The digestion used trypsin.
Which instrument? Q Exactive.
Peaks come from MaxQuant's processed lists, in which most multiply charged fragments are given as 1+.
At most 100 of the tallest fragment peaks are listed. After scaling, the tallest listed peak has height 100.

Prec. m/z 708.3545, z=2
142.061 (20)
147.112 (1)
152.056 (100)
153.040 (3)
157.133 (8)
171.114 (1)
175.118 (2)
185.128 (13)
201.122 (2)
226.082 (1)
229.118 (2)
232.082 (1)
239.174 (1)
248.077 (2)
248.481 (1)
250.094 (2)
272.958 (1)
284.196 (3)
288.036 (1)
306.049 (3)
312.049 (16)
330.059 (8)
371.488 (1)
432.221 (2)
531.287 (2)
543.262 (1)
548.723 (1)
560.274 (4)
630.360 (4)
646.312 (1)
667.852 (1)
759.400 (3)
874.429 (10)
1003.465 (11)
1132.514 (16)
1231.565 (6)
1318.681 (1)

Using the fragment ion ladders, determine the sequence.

From precursor m/z 708.3545 and charge 2+, the neutral mass comes to 1414.694 Da.

Here is the y series, read from the C-terminus and starting from water plus a proton (19.018):
y1 175.118: +156.100 = R
y3 432.221: +257.103 = perhaps A + W, or C(+57.02) + P, or E + Q (order unknown)
y4 531.287: +99.066 = V
y5 630.360: +99.073 = V
y6 759.400: +129.040 = E
y7 874.429: +115.029 = D
y8 1003.465: +129.036 = E
y9 1132.514: +129.049 = E
y10 1231.565: +99.051 = V
Going from the last y ion to the whole peptide (MH+): 184.14 = perhaps A + L/I (order unknown)

The b ladder begins at 1.007 (a proton) and is read from the N-terminus:
b2 185.128: +184.121 = perhaps A + L/I (order unknown)
b3 284.196: +99.068 = V

From these steps alone: (184.121 Da)VEEDEVV(257.103 Da)R.

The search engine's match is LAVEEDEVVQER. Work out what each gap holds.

184.121: LA, 184.121 by calculation
257.103: QE, 257.101 by calculation
Whole peptide: calculated 1414.694 Da, measured 1414.694.

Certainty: high
Labelled peaks:
175.12 → y1
432.22 → y3
531.29 → y4
630.36 → y5
759.40 → y6
874.43 → y7
1003.47 → y8
1132.51 → y9
1231.57 → y10
185.13 → b2
284.20 → b3
157.13 → a2